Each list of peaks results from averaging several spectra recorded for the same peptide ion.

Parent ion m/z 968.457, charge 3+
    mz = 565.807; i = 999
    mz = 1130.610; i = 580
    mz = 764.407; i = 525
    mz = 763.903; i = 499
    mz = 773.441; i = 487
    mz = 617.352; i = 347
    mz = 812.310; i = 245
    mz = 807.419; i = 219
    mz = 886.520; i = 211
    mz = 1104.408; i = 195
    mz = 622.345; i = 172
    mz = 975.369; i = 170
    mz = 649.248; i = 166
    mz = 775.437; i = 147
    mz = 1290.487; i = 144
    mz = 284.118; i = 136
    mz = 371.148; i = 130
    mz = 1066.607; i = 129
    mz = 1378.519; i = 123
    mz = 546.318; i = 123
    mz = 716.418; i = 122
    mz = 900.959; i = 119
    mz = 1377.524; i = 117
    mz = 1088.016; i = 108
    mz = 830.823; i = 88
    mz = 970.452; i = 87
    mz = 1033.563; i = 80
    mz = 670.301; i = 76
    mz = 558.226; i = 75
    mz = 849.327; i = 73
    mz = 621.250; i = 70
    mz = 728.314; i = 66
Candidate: AYGGDGGAYYEWSPADLPM[+15.9949]LGVASIGAAK [high, 99%]
Calculated monoisotopic mass: 2902.3484 Da
Bond coverage: 14 of 28
Matched peaks:
    mz = 565.807; i = 999; label = y12++
    mz = 1130.610; i = 580; label = y12
    mz = 764.407; i = 525; label = y16++ M+1
    mz = 763.903; i = 499; label = y16++
    mz = 773.441; i = 487; label = y9
    mz = 617.352; i = 347; label = y7
    mz = 812.310; i = 245; label = b9
    mz = 807.419; i = 219; label = y17++
    mz = 886.520; i = 211; label = y10
    mz = 1104.408; i = 195; label = b11
    mz = 622.345; i = 172; label = y13++
    mz = 975.369; i = 170; label = b10
    mz = 649.248; i = 166; label = b8
    mz = 775.437; i = 147; label = ?
    mz = 1290.487; i = 144; label = b12
    mz = 284.118; i = 136; label = int(PAD)
    mz = 371.148; i = 130; label = int(SPAD)
    mz = 1066.607; i = 129; label = y12-CH4SO
    mz = 1378.519; i = 123; label = b13 M+1
    mz = 546.318; i = 123; label = y6
    mz = 716.418; i = 122; label = y8
    mz = 900.959; i = 119; label = ?
    mz = 1377.524; i = 117; label = b13
    mz = 1088.016; i = 108; label = ?
    mz = 830.823; i = 88; label = ?
    mz = 970.452; i = 87; label = ?
    mz = 1033.563; i = 80; label = y11
    mz = 670.301; i = 76; label = ?
    mz = 558.226; i = 75; label = ?
    mz = 849.327; i = 73; label = ?
    mz = 621.250; i = 70; label = a8
    mz = 728.314; i = 66; label = ?

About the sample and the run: The material is from Zea mays. Method used for fragmentation: CID.